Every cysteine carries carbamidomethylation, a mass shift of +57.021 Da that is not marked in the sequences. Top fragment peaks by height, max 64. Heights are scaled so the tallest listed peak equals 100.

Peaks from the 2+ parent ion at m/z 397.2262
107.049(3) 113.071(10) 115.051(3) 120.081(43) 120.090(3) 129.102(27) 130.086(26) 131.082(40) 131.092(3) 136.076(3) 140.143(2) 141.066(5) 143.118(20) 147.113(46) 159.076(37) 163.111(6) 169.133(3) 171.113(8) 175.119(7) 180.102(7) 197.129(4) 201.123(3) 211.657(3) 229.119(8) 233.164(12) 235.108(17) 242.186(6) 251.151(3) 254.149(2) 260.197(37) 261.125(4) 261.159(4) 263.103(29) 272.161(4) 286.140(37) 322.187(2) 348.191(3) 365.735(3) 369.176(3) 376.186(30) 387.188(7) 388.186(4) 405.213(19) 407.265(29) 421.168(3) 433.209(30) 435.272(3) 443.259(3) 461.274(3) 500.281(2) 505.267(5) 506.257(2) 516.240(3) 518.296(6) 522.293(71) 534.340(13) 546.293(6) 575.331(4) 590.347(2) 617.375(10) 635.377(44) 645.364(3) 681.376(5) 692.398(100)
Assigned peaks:
* 147.113 = y1 +K
* 260.197 = y2 +I
* 407.265 = y3 +F
* 522.293 = y4 +D
* 635.377 = y5 +I
* 692.398 = y6 +G
* 159.076 = b2 +TG
* 272.161 = b3 +I
* 387.188 = b4 +D
* 129.102 = y1-H2O
* 130.086 = y1-NH3
* 242.186 = y2-H2O
* 505.267 = y4-NH3
* 141.066 = b2-H2O
* 254.149 = b3-H2O
* 369.176 = b4-H2O
* 131.082 = a2
* 143.118 = int GI-CO
* 171.113 = int GI
* 201.123 = int ID-CO
* 229.119 = int ID
* 233.164 = int FI-CO
* 235.108 = int DF-CO
* 261.159 = int FI
* 263.103 = int DF
* 286.140 = int GID
* 376.186 = int IDF
* 433.209 = int GIDF
* 120.081 = immonium F
Best hit: TGIDFIK
Certainty: near certain
Other possibilities: none found
PTMs: none
Chemical formula: C37H60N8O11
Share of listed intensity explained: 82%
Cleavages seen: 6 of 6
Measured neutral mass: 792.438 Da

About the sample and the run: Digest: trypsin. Instrument: Q Exactive, HCD.